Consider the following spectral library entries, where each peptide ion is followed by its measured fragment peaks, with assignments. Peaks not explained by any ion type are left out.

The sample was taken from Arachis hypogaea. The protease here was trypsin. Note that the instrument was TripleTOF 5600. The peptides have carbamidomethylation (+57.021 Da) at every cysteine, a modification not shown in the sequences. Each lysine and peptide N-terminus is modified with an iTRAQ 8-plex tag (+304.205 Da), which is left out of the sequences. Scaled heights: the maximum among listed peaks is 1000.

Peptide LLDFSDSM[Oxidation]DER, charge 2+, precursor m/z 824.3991
<peaks>
175.120 : 320 y1
304.164 : 1000 y2
305.211 : 247 whole tag
418.294 : 599 b1
531.382 : 129 b2
589.260 : 220 y5-64
646.405 : 331 b3
653.250 : 158 y5
938.384 : 203 y8-64
1002.388 : 122 y8
1117.421 : 119 y9
1166.495 : 190 y10-64
1230.500 : 146 y10
</peaks>
Match confidence: 99%